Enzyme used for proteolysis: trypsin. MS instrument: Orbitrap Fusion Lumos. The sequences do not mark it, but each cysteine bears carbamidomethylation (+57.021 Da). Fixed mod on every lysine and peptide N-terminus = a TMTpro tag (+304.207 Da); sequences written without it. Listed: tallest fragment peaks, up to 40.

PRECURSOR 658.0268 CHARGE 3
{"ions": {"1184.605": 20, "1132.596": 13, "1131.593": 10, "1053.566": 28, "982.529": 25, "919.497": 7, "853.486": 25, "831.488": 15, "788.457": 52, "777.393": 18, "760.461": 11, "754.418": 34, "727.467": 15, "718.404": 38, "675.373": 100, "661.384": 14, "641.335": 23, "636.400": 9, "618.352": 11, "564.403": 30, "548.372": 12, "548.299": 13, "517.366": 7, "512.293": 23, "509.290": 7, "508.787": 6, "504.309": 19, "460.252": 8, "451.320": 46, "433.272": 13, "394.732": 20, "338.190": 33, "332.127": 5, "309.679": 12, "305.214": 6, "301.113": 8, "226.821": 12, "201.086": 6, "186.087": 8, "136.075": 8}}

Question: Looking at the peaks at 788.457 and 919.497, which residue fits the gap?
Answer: Gap 131.040: methionine (M), residue mass 131.040.

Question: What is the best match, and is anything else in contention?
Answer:
#1 GAANGLMAEVLESHIR | secure

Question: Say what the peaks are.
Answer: 675.373 -> b5, 788.457 -> b6, 754.418 -> y6, 1053.566 -> y9, 853.486 -> y7, 982.529 -> y8, 641.335 -> y5, 512.293 -> y4, 1184.605 -> y10, 504.309 -> b3, 433.272 -> b2, 760.461 -> a6, 618.352 -> b4, 186.087 -> int AN, 919.497 -> b7, 305.214 -> intact tag, 201.086 -> int AE, 332.127 -> int MAE
Probable second peptide in the scan: NELGINADLYLK (3+, m/z 657.72): 451.320 -> y1, 548.299 -> b2, 564.403 -> y2, 661.384 -> b3, 718.404 -> b4, 727.467 -> y3, 831.488 -> b5, 1131.593 -> b8